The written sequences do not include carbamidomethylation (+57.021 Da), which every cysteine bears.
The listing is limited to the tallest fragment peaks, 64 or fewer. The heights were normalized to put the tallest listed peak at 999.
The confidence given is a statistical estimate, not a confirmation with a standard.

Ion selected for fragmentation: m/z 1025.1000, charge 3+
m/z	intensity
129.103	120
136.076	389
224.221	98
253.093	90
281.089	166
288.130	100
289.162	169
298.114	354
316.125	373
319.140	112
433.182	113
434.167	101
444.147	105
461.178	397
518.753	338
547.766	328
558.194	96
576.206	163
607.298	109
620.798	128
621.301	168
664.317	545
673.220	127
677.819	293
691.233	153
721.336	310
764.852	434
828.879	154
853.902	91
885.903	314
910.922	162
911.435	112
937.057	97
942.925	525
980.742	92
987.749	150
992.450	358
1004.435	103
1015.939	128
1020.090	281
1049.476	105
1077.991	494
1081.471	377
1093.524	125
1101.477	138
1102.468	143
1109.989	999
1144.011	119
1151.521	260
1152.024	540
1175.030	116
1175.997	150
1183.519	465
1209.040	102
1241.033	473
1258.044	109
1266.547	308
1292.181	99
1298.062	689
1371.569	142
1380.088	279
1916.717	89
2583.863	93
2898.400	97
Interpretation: GGGGSYNDFGNYNNQSSNFGPM[+15.9949]KGGNFGGR
How sure: 99%
Molecular formula: C129H181N41O46S | Calculated mass: 3072.2805 Da | Precursor error: -0.8 ppm | Explained intensity: 72% | Neutral mass: 3072.278 Da
Interpreted peaks:
129.103	120	?
136.076	389	imm. Y
224.221	98	?
253.093	90	?
281.089	166	?
288.130	100	a5
289.162	169	y3
298.114	354	b5-H2O
316.125	373	b5
319.140	112	int FGN
433.182	113	?
434.167	101	int NDFG
444.147	105	?
461.178	397	b6-H2O
518.753	338	y10++
547.766	328	?
558.194	96	?
576.206	163	b7-NH3
607.298	109	y6
620.798	128	y12++
621.301	168	y12++ isotope
664.317	545	y7
673.220	127	?
677.819	293	y13++
691.233	153	b8-NH3
721.336	310	y14++
764.852	434	y15++
828.879	154	y16++
853.902	91	y17-CH4SO++
885.903	314	y17++
910.922	162	y18-CH4SO++
911.435	112	?
937.057	97	?
942.925	525	y18++
980.742	92	?
987.749	150	?
992.450	358	?
1004.435	103	?
1015.939	128	y19-NH3++
1020.090	281	?
1049.476	105	y20-CH4SO++
1077.991	494	y21-CH4SO++
1081.471	377	y20++
1093.524	125	y11
1101.477	138	y21-NH3++
1102.468	143	?
1109.989	999	y21++
1144.011	119	?
1151.521	260	y22-CH4SO++
1152.024	540	y22-CH4SO++ isotope
1175.030	116	?
1175.997	150	?
1183.519	465	y22++
1209.040	102	y23-CH4SO++
1241.033	473	y23++
1258.044	109	?
1266.547	308	?
1292.181	99	?
1298.062	689	y24++
1371.569	142	?
1380.088	279	?
1916.717	89	?
2583.863	93	?
2898.400	97	?

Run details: The sample under study is from Homo sapiens. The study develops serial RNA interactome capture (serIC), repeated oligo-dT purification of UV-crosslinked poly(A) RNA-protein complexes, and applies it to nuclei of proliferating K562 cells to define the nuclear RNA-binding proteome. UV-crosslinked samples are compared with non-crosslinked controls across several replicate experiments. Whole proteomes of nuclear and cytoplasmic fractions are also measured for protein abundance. Acquired with HCD fragmentation.